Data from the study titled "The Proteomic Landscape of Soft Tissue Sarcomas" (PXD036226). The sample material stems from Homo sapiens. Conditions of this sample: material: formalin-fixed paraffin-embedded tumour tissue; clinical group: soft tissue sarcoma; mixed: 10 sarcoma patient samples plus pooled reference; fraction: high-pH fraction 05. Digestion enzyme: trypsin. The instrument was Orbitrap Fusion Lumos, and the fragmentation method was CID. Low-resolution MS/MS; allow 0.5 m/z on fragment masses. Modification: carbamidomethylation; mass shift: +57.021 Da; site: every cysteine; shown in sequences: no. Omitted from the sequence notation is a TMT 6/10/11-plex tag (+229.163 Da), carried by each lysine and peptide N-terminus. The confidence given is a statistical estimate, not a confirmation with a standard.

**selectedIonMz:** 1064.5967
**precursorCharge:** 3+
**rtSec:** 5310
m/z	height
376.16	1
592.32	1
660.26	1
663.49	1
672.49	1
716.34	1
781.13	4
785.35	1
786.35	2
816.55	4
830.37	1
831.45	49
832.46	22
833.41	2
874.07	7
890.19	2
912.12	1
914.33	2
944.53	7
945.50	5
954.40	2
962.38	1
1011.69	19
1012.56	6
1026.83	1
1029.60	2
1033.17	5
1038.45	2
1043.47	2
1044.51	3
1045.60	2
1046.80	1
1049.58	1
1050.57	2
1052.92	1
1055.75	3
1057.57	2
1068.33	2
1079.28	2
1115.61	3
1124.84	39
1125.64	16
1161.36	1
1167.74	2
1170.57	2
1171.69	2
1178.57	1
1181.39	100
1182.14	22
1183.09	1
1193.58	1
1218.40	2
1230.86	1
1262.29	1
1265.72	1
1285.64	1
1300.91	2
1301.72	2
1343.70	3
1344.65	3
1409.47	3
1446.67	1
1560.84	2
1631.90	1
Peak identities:
mz,ion
831.45,y6
832.46,y6 13C
874.07,b12²⁺
944.53,y7
945.50,y7 13C
954.40,b13²⁺
1011.69,b14²⁺
1044.51,b5-NH3
1045.60,b5-NH3 13C
1057.57,y8
1068.33,b15²⁺
1115.61,b16-H2O²⁺
1124.84,b16²⁺
1170.57,y9
1181.39,b17²⁺
1344.65,b21²⁺
Leading candidate: AKPYE(+14.02)GSILEADCDILIPAASEK
Probability: 0.60
Could also be: AKPYEGSILE(+14.02)ADCDILIPAASEK (0.15); another sequence or form (0.25)